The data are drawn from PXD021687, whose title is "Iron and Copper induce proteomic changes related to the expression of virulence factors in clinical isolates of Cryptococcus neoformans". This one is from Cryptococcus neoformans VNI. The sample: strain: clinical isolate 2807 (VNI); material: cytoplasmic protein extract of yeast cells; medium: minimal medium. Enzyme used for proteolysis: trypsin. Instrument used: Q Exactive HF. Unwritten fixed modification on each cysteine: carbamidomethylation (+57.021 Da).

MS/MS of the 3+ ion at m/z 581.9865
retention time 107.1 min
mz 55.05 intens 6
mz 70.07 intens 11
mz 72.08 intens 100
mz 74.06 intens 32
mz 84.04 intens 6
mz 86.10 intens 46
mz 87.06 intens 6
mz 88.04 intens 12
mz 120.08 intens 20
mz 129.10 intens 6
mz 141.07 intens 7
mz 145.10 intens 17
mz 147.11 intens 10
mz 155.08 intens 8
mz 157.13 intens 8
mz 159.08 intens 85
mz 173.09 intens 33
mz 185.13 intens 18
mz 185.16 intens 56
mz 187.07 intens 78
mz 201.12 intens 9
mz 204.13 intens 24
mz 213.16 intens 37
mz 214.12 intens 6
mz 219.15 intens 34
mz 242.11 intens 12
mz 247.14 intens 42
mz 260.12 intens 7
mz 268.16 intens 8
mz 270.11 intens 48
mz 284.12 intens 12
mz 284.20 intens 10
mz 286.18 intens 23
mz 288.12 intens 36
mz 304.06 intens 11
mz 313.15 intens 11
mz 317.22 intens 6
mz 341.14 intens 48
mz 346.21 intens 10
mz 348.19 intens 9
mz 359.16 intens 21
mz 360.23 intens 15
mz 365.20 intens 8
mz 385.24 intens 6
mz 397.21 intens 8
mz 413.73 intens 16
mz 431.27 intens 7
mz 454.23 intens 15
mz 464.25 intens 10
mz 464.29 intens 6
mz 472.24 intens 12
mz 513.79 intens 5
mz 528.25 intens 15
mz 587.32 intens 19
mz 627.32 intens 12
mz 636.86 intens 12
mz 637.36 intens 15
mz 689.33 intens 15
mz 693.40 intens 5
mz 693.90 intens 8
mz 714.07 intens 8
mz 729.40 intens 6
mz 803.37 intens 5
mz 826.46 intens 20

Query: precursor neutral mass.
1742.938 Da, which is the difference m/z − 1.00728 multiplied by 3.

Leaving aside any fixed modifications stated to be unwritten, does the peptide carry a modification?
No modification to report.

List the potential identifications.
1. DATALVFVTPHQFLGK (confidence 99%)

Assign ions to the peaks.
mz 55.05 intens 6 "?"
mz 70.07 intens 11 "immonium P"
mz 72.08 intens 100 "immonium V"
mz 74.06 intens 32 "y1(2+)"
mz 84.04 intens 6 "immonium Q-NH3"
mz 86.10 intens 46 "immonium L/I"
mz 87.06 intens 6 "?"
mz 88.04 intens 12 "a1"
mz 120.08 intens 20 "immonium F"
mz 129.10 intens 6 "y1-H2O"
mz 141.07 intens 7 "?"
mz 145.10 intens 17 "AT-CO internal"
mz 147.11 intens 10 "y1"
mz 155.08 intens 8 "AT-H2O internal"
mz 157.13 intens 8 "AL-CO internal"
mz 159.08 intens 85 "a2"
mz 173.09 intens 33 "AT internal"
mz 185.13 intens 18 "AL internal"
mz 185.16 intens 56 "LV-CO internal"
mz 187.07 intens 78 "b2"
mz 201.12 intens 9 "VT internal"
mz 204.13 intens 24 "y2"
mz 213.16 intens 37 "LV internal"
mz 214.12 intens 6 "?"
mz 219.15 intens 34 "VF-CO internal"
mz 242.11 intens 12 "?"
mz 247.14 intens 42 "VF internal"
mz 260.12 intens 7 "a3"
mz 268.16 intens 8 "TAL-H2O internal"
mz 270.11 intens 48 "b3-H2O"
mz 284.12 intens 12 "?"
mz 284.20 intens 10 "ALV internal"
mz 286.18 intens 23 "TAL internal"
mz 288.12 intens 36 "b3"
mz 304.06 intens 11 "?"
mz 313.15 intens 11 "?"
mz 317.22 intens 6 "y3"
mz 341.14 intens 48 "b4-H2O"
mz 346.21 intens 10 "VFV internal"
mz 348.19 intens 9 "FVT internal"
mz 359.16 intens 21 "b4"
mz 360.23 intens 15 "LVF internal"
mz 365.20 intens 8 "y6(2+)"
mz 385.24 intens 6 "TALV internal"
mz 397.21 intens 8 "?"
mz 413.73 intens 16 "y7(2+)"
mz 431.27 intens 7 "ALVF internal"
mz 454.23 intens 15 "b5-H2O"
mz 464.25 intens 10 "y8(2+)"
mz 464.29 intens 6 "y4"
mz 472.24 intens 12 "b5"
mz 513.79 intens 5 "y9(2+)"
mz 528.25 intens 15 "?"
mz 587.32 intens 19 "y10(2+)"
mz 627.32 intens 12 "?"
mz 636.86 intens 12 "y11(2+)"
mz 637.36 intens 15 "y11(2+) iso1"
mz 689.33 intens 15 "?"
mz 693.40 intens 5 "y12(2+)"
mz 693.90 intens 8 "y12(2+) iso1"
mz 714.07 intens 8 "?"
mz 729.40 intens 6 "y6"
mz 803.37 intens 5 "?"
mz 826.46 intens 20 "y7"